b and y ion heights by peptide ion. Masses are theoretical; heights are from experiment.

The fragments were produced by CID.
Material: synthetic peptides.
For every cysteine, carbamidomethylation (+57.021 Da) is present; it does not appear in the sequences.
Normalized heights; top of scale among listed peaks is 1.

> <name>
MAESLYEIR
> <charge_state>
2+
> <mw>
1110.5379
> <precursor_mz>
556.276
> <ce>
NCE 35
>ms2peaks
175.119: I = 0.114 (y1)
203.085: I = 0.164 (b2)
288.203: I = 0.146 (y2)
290.658: I = 0.003 (y4 2+)
332.127: I = 0.170 (b3)
347.200: I = 0.005 (y5 2+)
390.716: I = 0.003 (y6 2+)
417.246: I = 0.221 (y3)
419.159: I = 0.081 (b4)
455.237: I = 0.048 (y7 2+)
490.756: I = 0.025 (y8 2+)
532.244: I = 0.348 (b5)
580.309: I = 1.000 (y4)
693.393: I = 0.211 (y5)
695.307: I = 0.084 (b6)
780.425: I = 0.490 (y6)
824.349: I = 0.060 (b7)
909.468: I = 0.532 (y7)
937.434: I = 0.054 (b8)
980.505: I = 0.167 (y8)
$$$$

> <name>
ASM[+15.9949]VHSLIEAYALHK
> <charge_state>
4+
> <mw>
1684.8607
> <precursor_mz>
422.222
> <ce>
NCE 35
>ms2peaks
133.090: I = 0.001 (y3 3+)
142.589: I = 0.001 (y2 2+)
147.113: I = 0.023 (y1)
159.076: I = 0.048 (b2)
199.132: I = 0.022 (y3 2+)
211.124: I = 0.008 (y5 3+)
234.650: I = 0.048 (y4 2+)
234.803: I = 0.048 (y6 3+)
271.623: I = 0.025 (b5 2+)
284.172: I = 0.035 (y2)
306.112: I = 0.019 (b3)
315.139: I = 0.021 (b6 2+)
315.512: I = 0.021 (y8 3+)
316.182: I = 0.075 (y5 2+)
351.700: I = 0.112 (y6 2+)
371.681: I = 0.018 (b7 2+)
382.217: I = 0.023 (y10 3+)
397.256: I = 0.125 (y3)
405.180: I = 0.081 (b4)
427.903: I = 0.033 (y11 3+)
428.223: I = 0.033 (b8 2+)
460.926: I = 0.179 (y12 3+)
468.293: I = 0.162 (y4)
472.764: I = 0.044 (y8 2+)
492.745: I = 0.104 (b9 2+)
509.938: I = 1.000 (y13 3+)
513.926: I = 0.019 (b14 3+)
528.263: I = 0.121 (b10 2+)
529.306: I = 0.061 (y9 2+)
538.948: I = 0.016 (y14 3+)
542.239: I = 0.004 (b5)
572.822: I = 0.070 (y10 2+)
609.795: I = 0.029 (b11 2+)
629.271: I = 0.004 (b6)
631.356: I = 0.080 (y5)
641.351: I = 0.039 (y11 2+)
645.313: I = 0.012 (b12 2+)
690.885: I = 0.040 (y12 2+)
701.855: I = 0.006 (b13 2+)
702.393: I = 0.048 (y6)
742.355: I = 0.017 (b7)
764.403: I = 0.001 (y13 2+)
770.385: I = 0.001 (b14 2+)
831.436: I = 0.028 (y7)
855.439: I = 0.008 (b8)
944.520: I = 0.005 (y8)
984.482: I = 0.010 (b9)
1055.519: I = 0.011 (b10)
1057.604: I = 0.001 (y9)
1144.636: I = 0.001 (y10)
1289.620: I = 0.001 (b12)
$$$$

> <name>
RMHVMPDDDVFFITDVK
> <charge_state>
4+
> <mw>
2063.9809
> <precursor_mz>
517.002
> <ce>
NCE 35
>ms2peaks
147.113: I = 0.004 (y1)
175.430: I = 0.012 (b4 3+)
213.108: I = 0.020 (b3 2+)
219.110: I = 0.003 (b5 3+)
231.632: I = 0.005 (y4 2+)
246.181: I = 0.079 (y2)
251.461: I = 0.014 (b6 3+)
288.149: I = 0.054 (b2)
288.174: I = 0.054 (y5 2+)
328.146: I = 0.022 (b8 3+)
328.162: I = 0.022 (b5 2+)
361.208: I = 0.046 (y3)
361.708: I = 0.298 (y6 2+)
366.488: I = 0.011 (b9 3+)
399.511: I = 0.095 (b10 3+)
425.208: I = 0.020 (b3)
434.202: I = 0.023 (b7 2+)
435.242: I = 0.490 (y7 2+)
448.534: I = 0.368 (b11 3+)
462.256: I = 0.271 (y4)
484.776: I = 0.044 (y8 2+)
491.715: I = 0.055 (b8 2+)
497.557: I = 0.281 (b12 3+)
524.276: I = 0.013 (b4)
542.290: I = 0.014 (y9 2+)
549.229: I = 0.448 (b9 2+)
568.934: I = 0.054 (b14 3+)
575.340: I = 0.433 (y5)
593.287: I = 0.011 (y15 3+)
598.763: I = 1.000 (b10 2+)
599.803: I = 0.981 (y10 2+)
607.276: I = 0.018 (b15 3+)
640.299: I = 0.060 (b16 3+)
655.317: I = 0.051 (b5)
657.317: I = 0.013 (y11 2+)
672.297: I = 0.915 (b11 2+)
705.843: I = 0.031 (y12 2+)
722.408: I = 0.503 (y6)
745.831: I = 0.325 (b12 2+)
752.369: I = 0.004 (b6)
771.363: I = 0.009 (y13 2+)
802.373: I = 0.030 (b13 2+)
852.897: I = 0.004 (b14 2+)
867.396: I = 0.004 (b7)
869.477: I = 0.165 (y7)
889.427: I = 0.001 (y15 2+)
910.411: I = 0.026 (b15 2+)
954.947: I = 0.001 (y16 2+)
959.945: I = 0.001 (b16 2+)
982.423: I = 0.001 (b8)
1083.572: I = 0.001 (y9)
1097.450: I = 0.001 (b9)
1196.519: I = 0.002 (b10)
$$$$

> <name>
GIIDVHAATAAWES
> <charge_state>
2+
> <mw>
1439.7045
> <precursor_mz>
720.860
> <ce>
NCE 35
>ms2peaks
235.092: I = 0.039 (y2)
284.197: I = 0.019 (b3)
389.216: I = 0.007 (b8 2+)
399.224: I = 0.016 (b4)
421.172: I = 0.175 (y3)
439.740: I = 0.003 (b9 2+)
472.217: I = 0.007 (y9 2+)
475.259: I = 0.011 (b10 2+)
492.209: I = 0.121 (y4)
498.292: I = 0.019 (b5)
510.777: I = 0.033 (b11 2+)
521.751: I = 0.002 (y10 2+)
563.246: I = 0.060 (y5)
579.265: I = 0.010 (y11 2+)
603.817: I = 0.216 (b12 2+)
635.351: I = 0.059 (b6)
635.807: I = 0.059 (y12 2+)
664.294: I = 0.210 (y6)
668.338: I = 1.000 (b13 2+)
692.349: I = 0.318 (y13 2+)
706.388: I = 0.066 (b7)
735.331: I = 0.004 (y7)
777.425: I = 0.140 (b8)
806.368: I = 0.015 (y8)
878.473: I = 0.125 (b9)
943.427: I = 0.032 (y9)
949.510: I = 0.344 (b10)
1020.547: I = 0.683 (b11)
1042.495: I = 0.019 (y10)
1157.522: I = 0.041 (y11)
1206.627: I = 0.288 (b12)
1270.606: I = 0.004 (y12)
$$$$

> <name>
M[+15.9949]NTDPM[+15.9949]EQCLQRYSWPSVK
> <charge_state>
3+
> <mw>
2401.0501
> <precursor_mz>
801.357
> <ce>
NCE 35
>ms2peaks
246.181: I = 0.007 (y2)
262.086: I = 0.067 (b2)
333.213: I = 0.009 (y3)
352.192: I = 0.003 (y6 2+)
363.133: I = 0.026 (b3)
430.266: I = 0.038 (y4)
478.160: I = 0.075 (b4)
511.775: I = 0.014 (y8 2+)
575.804: I = 0.044 (y9 2+)
616.345: I = 0.019 (y5)
632.346: I = 0.027 (y10 2+)
703.377: I = 0.031 (y6)
712.361: I = 0.059 (y11 2+)
722.248: I = 0.035 (b6)
776.390: I = 0.181 (y12 2+)
840.912: I = 0.036 (y13 2+)
850.347: I = 0.019 (b13 2+)
851.291: I = 0.019 (b7)
866.441: I = 0.023 (y7)
893.863: I = 0.011 (b14 2+)
914.429: I = 0.029 (y14 2+)
962.956: I = 1.000 (y15 2+)
979.350: I = 0.023 (b8)
1020.469: I = 0.459 (y16 2+)
1022.542: I = 0.012 (y8)
1035.429: I = 0.005 (b16 2+)
1078.945: I = 0.013 (b17 2+)
1128.480: I = 0.074 (b18 2+)
1139.380: I = 0.007 (b9)
1150.600: I = 0.011 (y9)
1252.464: I = 0.009 (b10)
1263.684: I = 0.003 (y10)
1551.774: I = 0.001 (y12)
1680.816: I = 0.001 (y13)
1786.719: I = 0.001 (b14)
1827.852: I = 0.001 (y14)
$$$$

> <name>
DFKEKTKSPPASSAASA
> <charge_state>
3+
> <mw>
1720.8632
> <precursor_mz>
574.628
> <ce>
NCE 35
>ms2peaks
177.087: I = 0.084 (y2)
196.102: I = 0.001 (b3 2+)
248.124: I = 0.016 (y3)
263.103: I = 0.022 (b2)
319.161: I = 0.002 (y4)
324.671: I = 0.001 (b5 2+)
375.195: I = 0.003 (b6 2+)
391.198: I = 0.005 (b3)
406.193: I = 0.009 (y5)
439.243: I = 0.054 (b7 2+)
482.759: I = 0.076 (b8 2+)
487.251: I = 0.030 (y11 2+)
493.225: I = 0.026 (y6)
520.240: I = 0.017 (b4)
531.285: I = 0.017 (b9 2+)
564.262: I = 0.011 (y7)
579.811: I = 0.003 (b10 2+)
601.822: I = 0.017 (y13 2+)
615.330: I = 0.050 (b11 2+)
648.335: I = 0.016 (b5)
658.846: I = 0.080 (b12 2+)
661.315: I = 0.009 (y8)
666.344: I = 0.032 (y14 2+)
702.362: I = 0.115 (b13 2+)
730.391: I = 0.098 (y15 2+)
737.880: I = 0.305 (b14 2+)
749.383: I = 0.013 (b6)
758.368: I = 0.019 (y9)
773.399: I = 1.000 (b15 2+)
816.915: I = 0.303 (b16 2+)
845.400: I = 0.008 (y10)
877.478: I = 0.013 (b7)
964.510: I = 0.014 (b8)
973.495: I = 0.001 (y11)
1061.563: I = 0.001 (b9)
1074.543: I = 0.001 (y12)
1158.615: I = 0.001 (b10)
1229.652: I = 0.001 (b11)
1316.684: I = 0.002 (b12)
1331.680: I = 0.001 (y14)
1403.717: I = 0.001 (b13)
$$$$